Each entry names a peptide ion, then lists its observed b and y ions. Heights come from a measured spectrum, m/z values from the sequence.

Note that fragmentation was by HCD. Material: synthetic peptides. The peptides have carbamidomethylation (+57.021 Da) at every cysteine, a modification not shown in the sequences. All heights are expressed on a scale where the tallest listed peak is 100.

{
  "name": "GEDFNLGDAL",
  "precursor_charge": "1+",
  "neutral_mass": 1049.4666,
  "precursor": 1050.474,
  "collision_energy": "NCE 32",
  "mz": [132.102, 187.071, 203.139, 302.098, 449.167, 488.271, 563.210, 676.294, 733.315],
  "i": [4, 42, 11, 100, 17, 13, 22, 34, 6],
  "annotation": ["y1", "b2", "y2", "b3", "b4", "y5", "b5", "b6", "b7"]
}

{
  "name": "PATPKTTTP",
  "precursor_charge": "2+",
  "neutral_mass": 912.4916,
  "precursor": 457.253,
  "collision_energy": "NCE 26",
  "mz": [116.071, 169.097, 270.145, 399.721, 644.361, 697.388, 745.409, 798.436],
  "i": [100, 33, 30, 13, 31, 13, 31, 72],
  "annotation": ["y1", "b2", "b3", "b8(2+)", "y6", "b7", "y7", "b8"]
}

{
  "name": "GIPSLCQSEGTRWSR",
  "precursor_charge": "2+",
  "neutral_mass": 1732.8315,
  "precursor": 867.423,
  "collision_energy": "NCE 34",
  "mz": [175.119, 262.151, 355.198, 448.230, 553.771, 690.328, 762.401, 782.370, 1266.564],
  "i": [26, 5, 5, 11, 5, 9, 8, 100, 7],
  "annotation": ["y1", "y2", "b4", "y3", "y9(2+)", "y11(2+)", "y6", "y13(2+)", "y10"]
}

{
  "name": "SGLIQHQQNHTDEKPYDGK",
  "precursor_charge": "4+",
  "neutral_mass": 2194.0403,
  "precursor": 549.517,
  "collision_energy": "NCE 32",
  "mz": [145.061, 147.113, 204.134, 258.145, 290.142, 319.161, 371.229, 397.188, 418.711, 476.225, 482.225, 526.748, 566.261, 572.286, 579.277, 595.278, 608.947, 646.642, 652.299, 664.645, 680.324, 684.336, 703.343, 744.845, 848.887],
  "i": [37, 24, 92, 59, 38, 20, 8, 9, 21, 6, 11, 18, 51, 15, 91, 13, 24, 100, 43, 21, 61, 67, 49, 14, 27],
  "annotation": ["b2", "y1", "y2", "b3", "y5(2+)", "y3", "b4", "y10(3+)", "y7(2+)", "y8(2+)", "y4", "y9(2+)", "y14(3+)", "b10(2+)", "y5", "y10(2+)", "y15(3+)", "y16(3+)", "y11(2+)", "b17(3+)", "b12(2+)", "y17(3+)", "y18(3+)", "b13(2+)", "y14(2+)"]
}

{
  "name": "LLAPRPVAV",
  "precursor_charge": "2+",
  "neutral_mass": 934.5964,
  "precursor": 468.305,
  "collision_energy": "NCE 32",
  "mz": [118.086, 189.123, 227.175, 298.213, 319.703, 385.245, 541.346, 551.366, 638.398, 709.436, 747.488, 818.525, 822.520],
  "i": [6, 5, 39, 4, 3, 3, 3, 1, 62, 100, 3, 6, 20],
  "annotation": ["y1", "y2", "b2", "b3", "y6(2+)", "y4", "y5", "b5", "y6", "y7", "b7", "b8", "y8"]
}

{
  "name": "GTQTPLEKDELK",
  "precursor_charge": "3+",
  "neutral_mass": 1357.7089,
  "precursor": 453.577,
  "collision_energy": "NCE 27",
  "mz": [147.113, 159.076, 260.197, 287.135, 316.684, 381.206, 388.183, 389.239, 437.748, 486.274, 504.266, 536.798, 600.827, 606.809, 632.361, 651.351, 761.404, 874.488, 971.541, 1072.589, 1099.527],
  "i": [20, 43, 35, 2, 4, 2, 2, 5, 8, 100, 12, 80, 27, 1, 15, 3, 17, 8, 37, 1, 1],
  "annotation": ["y1", "b2", "y2", "b3", "y5(2+)", "y6(2+)", "b4", "y3", "y7(2+)", "y8(2+)", "y4", "y9(2+)", "y10(2+)", "b11(2+)", "y5", "y11(2+)", "y6", "y7", "y8", "y9", "b10"]
}

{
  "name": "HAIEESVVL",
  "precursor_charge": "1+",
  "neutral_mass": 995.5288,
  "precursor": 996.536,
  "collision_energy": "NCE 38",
  "mz": [209.103, 322.187, 451.230, 580.273, 667.305, 766.373],
  "i": [100, 26, 15, 10, 9, 4],
  "annotation": ["b2", "b3", "b4", "b5", "b6", "b7"]
}

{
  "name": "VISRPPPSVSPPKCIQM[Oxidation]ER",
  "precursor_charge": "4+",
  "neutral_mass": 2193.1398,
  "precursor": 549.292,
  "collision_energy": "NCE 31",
  "mz": [175.119, 213.160, 228.650, 277.176, 300.192, 304.162, 325.703, 359.844, 374.229, 392.195, 417.745, 421.206, 426.689, 451.197, 456.293, 467.279, 490.736, 510.795, 515.590, 539.263, 547.941, 553.346, 579.255, 580.292, 587.789, 631.305, 661.336, 680.839, 692.340, 699.031, 724.355, 772.882, 821.408, 834.483, 852.370, 869.934, 933.552, 980.465, 1020.584, 1077.518, 1174.571, 1261.603],
  "i": [5, 15, 3, 13, 1, 2, 6, 1, 2, 7, 3, 1, 1, 3, 10, 1, 3, 2, 1, 24, 3, 3, 6, 5, 85, 37, 100, 4, 8, 32, 11, 8, 2, 18, 11, 8, 5, 4, 2, 12, 4, 1],
  "annotation": ["y1", "b2", "b4(2+)", "b5(2+)", "b3", "y2", "b6(2+)", "y8(3+)", "b7(2+)", "y9(3+)", "b8(2+)", "y10(3+)", "y6(2+)", "y3", "b4", "b9(2+)", "y7(2+)", "b10(2+)", "y13(3+)", "y8(2+)", "y14(3+)", "b5", "y4", "y15(3+)", "y9(2+)", "y10(2+)", "y17(3+)", "y11(2+)", "y5", "y18(3+)", "y12(2+)", "y13(2+)", "y14(2+)", "b8", "y6", "y15(2+)", "b9", "y7", "b10", "y8", "y9", "y10"]
}

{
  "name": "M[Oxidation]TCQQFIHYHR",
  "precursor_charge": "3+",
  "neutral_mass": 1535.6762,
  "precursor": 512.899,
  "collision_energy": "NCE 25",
  "mz": [175.119, 249.090, 306.654, 312.178, 363.196, 436.730, 475.241, 500.759, 531.728, 564.789, 612.300, 644.804, 695.328, 725.384, 872.453, 1000.511],
  "i": [24, 14, 17, 7, 6, 13, 14, 20, 5, 26, 20, 100, 35, 7, 7, 5],
  "annotation": ["y1", "b2", "y4(2+)", "y2", "y5(2+)", "y6(2+)", "y3", "y7(2+)", "b8(2+)", "y8(2+)", "y4", "y9(2+)", "y10(2+)", "y5", "y6", "y7"]
}

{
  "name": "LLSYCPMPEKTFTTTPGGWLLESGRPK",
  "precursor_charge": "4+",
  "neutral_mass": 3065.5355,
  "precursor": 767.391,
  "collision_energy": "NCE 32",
  "mz": [147.113, 153.101, 227.175, 244.166, 314.207, 337.185, 393.727, 450.269, 457.288, 543.309, 544.320, 571.819, 600.330, 637.301, 648.857, 659.358, 673.363, 699.380, 734.723, 749.904, 786.447, 800.428, 810.754, 864.098, 899.531, 924.486, 947.463, 988.534, 1101.581, 1142.632, 1199.653, 1215.628, 1296.706, 1397.754],
  "i": [11, 8, 71, 20, 22, 6, 6, 9, 15, 6, 46, 5, 4, 5, 100, 3, 69, 16, 9, 7, 85, 12, 10, 7, 33, 6, 8, 6, 20, 10, 13, 20, 60, 5],
  "annotation": ["y1", "y4(3+)", "b2", "y2", "b3", "y6(2+)", "y7(2+)", "y8(2+)", "y4", "y9(2+)", "y5", "y10(2+)", "y11(2+)", "b5", "y12(2+)", "y18(3+)", "y6", "y13(2+)", "y20(3+)", "y14(2+)", "y7", "y15(2+)", "y22(3+)", "y23(3+)", "y8", "y17(2+)", "y25(3+)", "y18(2+)", "y20(2+)", "y10", "y11", "y22(2+)", "y12", "y13"]
}

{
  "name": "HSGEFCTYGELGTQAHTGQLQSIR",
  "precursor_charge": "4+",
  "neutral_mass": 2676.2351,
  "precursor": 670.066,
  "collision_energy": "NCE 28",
  "mz": [175.119, 225.098, 279.619, 359.634, 375.235, 410.158, 411.162, 451.756, 466.248, 491.690, 503.294, 503.943, 520.201, 520.286, 555.804, 558.231, 584.722, 619.834, 620.318, 670.357, 698.868, 718.261, 755.410, 801.458, 819.309, 819.932, 848.442, 902.505, 929.974, 980.498, 982.372, 1039.564, 1168.436],
  "i": [3, 1, 1, 2, 2, 2, 5, 2, 7, 1, 2, 1, 2, 2, 2, 7, 1, 3, 4, 100, 44, 6, 21, 3, 13, 7, 34, 5, 8, 3, 4, 3, 6],
  "annotation": ["y1", "b2", "b5(2+)", "b6(2+)", "y3", "b7(2+)", "b4", "y8(2+)", "y13(3+)", "b8(2+)", "y4", "y14(3+)", "b9(2+)", "y9(2+)", "y10(2+)", "b5", "b10(2+)", "y11(2+)", "y17(3+)", "y12(2+)", "y13(2+)", "b6", "y14(2+)", "y7", "b7", "y15(2+)", "y16(2+)", "y8", "y17(2+)", "y18(2+)", "b8", "y9", "b10"]
}

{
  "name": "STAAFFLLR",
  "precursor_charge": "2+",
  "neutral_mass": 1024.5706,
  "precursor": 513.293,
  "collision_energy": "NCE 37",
  "mz": [175.119, 189.087, 260.124, 288.203, 331.161, 348.216, 401.287, 548.355, 695.424, 766.461, 837.498, 938.546],
  "i": [31, 23, 15, 10, 5, 1, 20, 56, 82, 79, 100, 2],
  "annotation": ["y1", "b2", "b3", "y2", "b4", "y5(2+)", "y3", "y4", "y5", "y6", "y7", "y8"]
}

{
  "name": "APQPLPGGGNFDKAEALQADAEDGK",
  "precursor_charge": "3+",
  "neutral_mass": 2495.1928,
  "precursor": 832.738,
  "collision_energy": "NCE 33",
  "mz": [147.113, 169.097, 204.134, 297.156, 319.161, 394.208, 448.204, 507.293, 519.241, 634.268, 705.305, 832.426, 946.448, 995.461, 1017.485, 1100.529, 1217.564],
  "i": [24, 30, 34, 41, 31, 15, 16, 20, 37, 26, 29, 66, 21, 100, 24, 25, 14],
  "annotation": ["y1", "b2", "y2", "b3", "y3", "b4", "y4", "b5", "y5", "y6", "y7", "b17(2+)", "y9", "y20(2+)", "y10", "y22(2+)", "y12"]
}